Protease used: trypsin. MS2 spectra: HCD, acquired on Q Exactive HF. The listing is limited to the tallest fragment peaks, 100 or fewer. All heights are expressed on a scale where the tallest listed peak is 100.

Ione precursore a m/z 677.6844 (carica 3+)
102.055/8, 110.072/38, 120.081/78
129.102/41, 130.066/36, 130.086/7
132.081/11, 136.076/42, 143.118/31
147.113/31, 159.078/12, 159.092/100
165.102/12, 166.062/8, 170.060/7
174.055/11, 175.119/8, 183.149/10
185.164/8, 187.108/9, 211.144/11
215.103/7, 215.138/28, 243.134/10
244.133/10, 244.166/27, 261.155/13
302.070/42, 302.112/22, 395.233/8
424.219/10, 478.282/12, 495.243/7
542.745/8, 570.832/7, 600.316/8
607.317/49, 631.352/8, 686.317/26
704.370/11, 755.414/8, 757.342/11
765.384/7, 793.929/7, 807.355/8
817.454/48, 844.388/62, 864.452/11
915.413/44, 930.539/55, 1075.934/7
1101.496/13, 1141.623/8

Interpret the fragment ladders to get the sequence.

The precursor sits at m/z 677.6844 with charge 3+, so the neutral mass is 2030.031 Da.

y series, read from the C-terminus, beginning at water plus a proton (19.018):
y1 147.113: +128.095 = K
y2 261.155: +114.042 = N
y3 424.219: +163.064 = Y
y5 686.317: +262.098 = a gap consistent with D + F, or M + M
y6 757.342: +71.025 = A
y7 844.388: +87.046 = S
y8 915.413: +71.025 = A
y9 1101.496: +186.083 = W
Remainder from the last y ion to MH+: 929.54 = unidentified residues

Here is the b series, read from the N-terminus and starting from a proton (1.007):
b? 478.282: +477.275 = unidentified residues
b? 607.317: +129.035 = E
b? 704.370: +97.053 = P
b? 817.454: +113.084 = L/I
b? 930.539: +113.085 = L/I

These singly charged ions give only part of the sequence: <477.275>EPLLWASA<262.098>YNK. Mass does not tell L from I, so L stands for either.

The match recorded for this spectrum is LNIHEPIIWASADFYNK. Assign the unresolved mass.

477.275 = LNIH (calculated 477.270)
262.098 = DF (calculated 262.095)
Total: 2030.026 Da calculated, 2030.031 Da from the precursor.

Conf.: secure
Matched peaks: 102.055 [E immonium], 110.072 [H immonium], 120.081 [F immonium], 129.102 [y1-H2O], 130.086 [y1-NH3], 136.076 [Y immonium], 147.113 [y1], 159.078 [int. AS], 159.092 [W immonium], 183.149 [int. PI-CO], 211.144 [int. PI], 261.155 [y2], 424.219 [y3], 478.282 [b4], 542.745 [y9-NH3^2], 607.317 [b5], 686.317 [y5], 704.370 [b6], 757.342 [y6], 817.454 [b7], 844.388 [y7], 915.413 [y8], 930.539 [b8], 1101.496 [y9]